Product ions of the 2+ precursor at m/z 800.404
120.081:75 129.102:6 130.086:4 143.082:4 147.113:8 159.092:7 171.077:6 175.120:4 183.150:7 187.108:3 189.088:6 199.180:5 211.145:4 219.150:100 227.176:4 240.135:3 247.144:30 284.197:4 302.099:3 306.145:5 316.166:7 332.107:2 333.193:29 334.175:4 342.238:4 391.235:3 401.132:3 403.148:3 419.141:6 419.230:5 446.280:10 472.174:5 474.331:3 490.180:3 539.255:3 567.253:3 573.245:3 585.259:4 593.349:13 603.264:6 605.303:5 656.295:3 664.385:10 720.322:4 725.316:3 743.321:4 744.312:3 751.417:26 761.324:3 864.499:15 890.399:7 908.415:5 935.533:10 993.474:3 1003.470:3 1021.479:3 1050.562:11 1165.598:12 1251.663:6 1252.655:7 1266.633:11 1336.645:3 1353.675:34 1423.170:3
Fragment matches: imm. F at 120.08 | y1-H2O at 129.10 | y1-NH3 at 130.09 | y1 at 147.11 | imm. W at 159.09 | int ST-H2O at 171.08 | int VS at 187.11 | int ST at 189.09 | a2 at 219.15 | b2 at 247.14 | int DDA at 302.10 | int SAF at 306.15 | b3-H2O at 316.17 | int TDD at 332.11 | y2 at 333.19 | b3 at 334.18 | int TDDA at 403.15 | int STDD at 419.14 | int LSAF at 419.23 | y3 at 446.28 | y4 at 593.35 | y5 at 664.39 | y6 at 751.42 | y7 at 864.50 | y8 at 935.53 | y9 at 1050.56 | y10 at 1165.60 | y11 at 1266.63 | y12-NH3 at 1336.65 | y12 at 1353.68
Candidate sequences:
1) FVSTDDALSAFIWK: high
Mods: none
Formula: C76H110N16O22
Backbone bonds with an ion: 12 of 13
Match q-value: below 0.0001
Residues the ladder does not order: F1-V2

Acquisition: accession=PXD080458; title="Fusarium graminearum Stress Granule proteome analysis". The sample is from Fusarium graminearum. The sample: extract: stress granule-enriched fraction. enzyme=trypsin. Mass spectrometer used: Q Exactive.